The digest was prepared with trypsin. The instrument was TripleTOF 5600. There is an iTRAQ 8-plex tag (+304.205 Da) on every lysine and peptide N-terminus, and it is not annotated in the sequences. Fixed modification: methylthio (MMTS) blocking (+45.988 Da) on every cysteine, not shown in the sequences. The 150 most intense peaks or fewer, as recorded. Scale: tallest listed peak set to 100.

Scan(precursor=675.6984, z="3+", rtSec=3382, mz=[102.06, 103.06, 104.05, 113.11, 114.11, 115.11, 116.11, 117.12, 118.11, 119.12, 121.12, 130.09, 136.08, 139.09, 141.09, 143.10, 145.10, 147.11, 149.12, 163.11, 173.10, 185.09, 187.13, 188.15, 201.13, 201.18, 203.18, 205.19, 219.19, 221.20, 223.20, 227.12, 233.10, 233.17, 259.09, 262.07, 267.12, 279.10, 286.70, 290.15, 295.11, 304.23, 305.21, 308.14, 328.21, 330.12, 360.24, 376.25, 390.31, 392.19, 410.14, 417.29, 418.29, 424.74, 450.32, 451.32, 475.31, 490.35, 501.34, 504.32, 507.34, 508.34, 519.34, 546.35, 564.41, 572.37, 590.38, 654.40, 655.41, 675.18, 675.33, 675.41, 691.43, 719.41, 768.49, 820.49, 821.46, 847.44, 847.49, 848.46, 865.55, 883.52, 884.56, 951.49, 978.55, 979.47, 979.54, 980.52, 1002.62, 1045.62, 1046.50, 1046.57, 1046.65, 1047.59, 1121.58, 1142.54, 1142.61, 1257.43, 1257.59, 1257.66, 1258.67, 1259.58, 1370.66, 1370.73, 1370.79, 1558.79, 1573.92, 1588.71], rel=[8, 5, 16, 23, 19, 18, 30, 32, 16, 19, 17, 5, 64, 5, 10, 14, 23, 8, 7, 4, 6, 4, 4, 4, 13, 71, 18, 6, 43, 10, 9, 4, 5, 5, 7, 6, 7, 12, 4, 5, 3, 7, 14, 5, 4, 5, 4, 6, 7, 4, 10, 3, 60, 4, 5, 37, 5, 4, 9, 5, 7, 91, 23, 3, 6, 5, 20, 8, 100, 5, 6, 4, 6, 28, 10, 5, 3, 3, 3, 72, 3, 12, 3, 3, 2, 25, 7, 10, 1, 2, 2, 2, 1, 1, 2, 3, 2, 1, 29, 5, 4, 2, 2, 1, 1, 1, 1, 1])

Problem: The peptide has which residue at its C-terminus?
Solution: Lysine, i.e. K.

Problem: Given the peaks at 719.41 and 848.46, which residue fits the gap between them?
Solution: A residue mass of 129.04, that of glutamate (E), matches the observed gap of 129.05.

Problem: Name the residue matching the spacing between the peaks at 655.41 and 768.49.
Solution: Spacing 113.08 -> leucine or isoleucine (L/I), residue mass 113.08.

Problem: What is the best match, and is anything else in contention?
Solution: ITAEEMYDIFGK [99%]

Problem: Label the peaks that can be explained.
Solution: 655.41 is y3 | 508.34 is y2 | 848.46 is b5 | 136.08 is immonium Y | 418.29 is b1 | 451.32 is y1 | 117.12 is reporter ion | 116.11 is reporter ion | 1257.59 is b8 | 719.41 is b4 | 113.11 is reporter ion | 519.34 is b2 | 590.38 is b3 | 114.11 is reporter ion | 119.12 is reporter ion | 115.11 is reporter ion | 121.12 is reporter ion | 118.11 is reporter ion | 104.05 is immonium M | 305.21 is cleaved tag | 883.52 is y5 | 279.10 is internal-YD | 768.49 is y4 | 501.34 is b2-H2O | 259.09 is internal-EE | 572.37 is b3-H2O | 1046.57 is y6 | 1370.66 is b9

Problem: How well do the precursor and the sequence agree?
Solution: m/z (calc) = 675.6989; error = -0.8 ppm.